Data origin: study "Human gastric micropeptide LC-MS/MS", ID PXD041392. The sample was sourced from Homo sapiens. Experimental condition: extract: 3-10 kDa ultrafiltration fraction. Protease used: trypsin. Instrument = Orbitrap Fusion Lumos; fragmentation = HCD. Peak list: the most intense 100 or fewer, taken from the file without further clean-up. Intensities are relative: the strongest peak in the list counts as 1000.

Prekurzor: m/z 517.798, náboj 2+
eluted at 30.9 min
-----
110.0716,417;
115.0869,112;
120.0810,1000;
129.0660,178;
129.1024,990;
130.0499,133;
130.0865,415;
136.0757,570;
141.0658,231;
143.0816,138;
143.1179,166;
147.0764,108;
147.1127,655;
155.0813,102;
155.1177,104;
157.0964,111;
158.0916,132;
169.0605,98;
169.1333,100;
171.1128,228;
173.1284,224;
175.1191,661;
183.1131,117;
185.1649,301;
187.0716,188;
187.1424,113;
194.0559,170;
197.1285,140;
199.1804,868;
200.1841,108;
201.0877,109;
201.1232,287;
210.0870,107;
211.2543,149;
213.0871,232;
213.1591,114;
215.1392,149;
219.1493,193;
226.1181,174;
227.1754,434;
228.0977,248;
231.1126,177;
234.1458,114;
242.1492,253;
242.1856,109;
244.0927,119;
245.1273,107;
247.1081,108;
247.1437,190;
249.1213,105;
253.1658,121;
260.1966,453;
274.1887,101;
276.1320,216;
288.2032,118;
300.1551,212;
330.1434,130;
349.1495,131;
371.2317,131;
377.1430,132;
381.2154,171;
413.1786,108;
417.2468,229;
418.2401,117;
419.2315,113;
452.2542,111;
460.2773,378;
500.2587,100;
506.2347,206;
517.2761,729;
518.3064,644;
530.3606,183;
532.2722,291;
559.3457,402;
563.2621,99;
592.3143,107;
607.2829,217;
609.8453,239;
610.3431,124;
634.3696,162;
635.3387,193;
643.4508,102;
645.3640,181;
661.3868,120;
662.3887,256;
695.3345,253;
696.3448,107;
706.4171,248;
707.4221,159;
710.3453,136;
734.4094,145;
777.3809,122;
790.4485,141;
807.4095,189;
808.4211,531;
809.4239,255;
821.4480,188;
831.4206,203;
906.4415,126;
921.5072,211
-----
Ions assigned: y1 at 147.1127, y2 at 234.1458, y3 at 381.2154, y4 at 452.2542, y6 at 695.3345, y7 at 808.4211, y8 at 921.5072, b2 at 227.1754, y1-H2O at 129.1024, y1-NH3 at 130.0865, a2 at 199.1804, Imm-F at 120.0810, a2 isotope at 200.1841, y7 isotope at 809.4239
Candidates:
1. ILLNEAFSK, near certain
Share of listed intensity explained: 27% | Observed mass: 1033.581 Da
Probable co-eluting peptide: YRADTLGELDLER (3+, m/z 517.60): y1 at 175.1191, y3 at 417.2468, b4 at 506.2347, y4 at 532.2722, b5 at 607.2829, y7 at 831.4206